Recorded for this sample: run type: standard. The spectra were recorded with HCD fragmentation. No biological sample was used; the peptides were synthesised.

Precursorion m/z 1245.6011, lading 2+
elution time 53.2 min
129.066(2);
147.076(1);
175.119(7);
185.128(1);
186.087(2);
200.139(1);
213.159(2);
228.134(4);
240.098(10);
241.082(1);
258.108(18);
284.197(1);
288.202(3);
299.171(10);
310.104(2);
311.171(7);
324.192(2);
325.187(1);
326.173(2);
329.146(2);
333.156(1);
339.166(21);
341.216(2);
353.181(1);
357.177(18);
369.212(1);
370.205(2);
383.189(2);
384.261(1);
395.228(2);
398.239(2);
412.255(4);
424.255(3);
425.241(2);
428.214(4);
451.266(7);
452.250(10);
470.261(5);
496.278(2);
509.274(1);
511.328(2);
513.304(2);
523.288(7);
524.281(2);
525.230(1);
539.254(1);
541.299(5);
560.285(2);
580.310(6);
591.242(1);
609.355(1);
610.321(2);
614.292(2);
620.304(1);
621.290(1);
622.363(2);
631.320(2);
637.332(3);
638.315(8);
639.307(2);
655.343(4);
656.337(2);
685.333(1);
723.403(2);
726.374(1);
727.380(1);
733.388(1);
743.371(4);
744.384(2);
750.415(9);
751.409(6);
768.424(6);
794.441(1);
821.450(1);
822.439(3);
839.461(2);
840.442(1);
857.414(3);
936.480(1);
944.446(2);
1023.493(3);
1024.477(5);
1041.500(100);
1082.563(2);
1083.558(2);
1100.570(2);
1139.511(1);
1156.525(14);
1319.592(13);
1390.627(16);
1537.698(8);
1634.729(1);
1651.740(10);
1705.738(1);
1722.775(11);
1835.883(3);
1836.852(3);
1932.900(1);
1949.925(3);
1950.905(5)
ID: EQVLANLANFAYDPSNYEYLR
Confidence in the match: almost certain
Mass error: +0.5 ppm
Matched intensity: 80%
Order not fixed by the main ion series: E1-Q2
Identified fragments: 1041.500 [y8]; 339.166 [b3-H2O]; 258.108 [b2]; 357.177 [b3]; 1390.627 [y11]; 1156.525 [y9]; 1319.592 [y10]; 1722.775 [y14]; 1651.740 [y13]; 452.250 [b4-H2O]; 240.098 [b2-H2O]; 299.171 [internal-LAN]; 750.415 [b7-H2O]; 1537.698 [y12]; 638.315 [b6-NH3]; 451.266 [y3]; 175.119 [y1]; 523.288 [b5-H2O]; 580.310 [y4]; 768.424 [b7]; 541.299 [b5]; 470.261 [b4]; 1024.477 [y8-NH3]; 655.343 [b6]; 743.371 [y5]; 228.134 [internal-QV]; 412.255 [internal-QVLA]; 822.439 [b8-NH3]; 637.332 [b6-H2O]; 288.202 [y2]; 1023.493 [y8-H2O]; 857.414 [y6]; 1083.558 [b10-H2O M+1]; 213.159 [internal-VL]; 513.304 [a5]; 1082.563 [b10-H2O]; 1100.570 [b10]; 370.205 [internal-ANLA]; 398.239 [internal-VLAN]; 944.446 [y7]; 341.216 [internal-QVL]; 839.461 [b8]; 186.087 [internal-AN]; 200.139 [internal-QV-CO]; 284.197 [internal-VLA]; 241.082 [b2-NH3]; 333.156 [internal-ANF]; 185.128 [internal-LA]; 1705.738 [y14-NH3]; 936.480 [b9-NH3]; 591.242 [internal-PSNYE]; 821.450 [b8-H2O]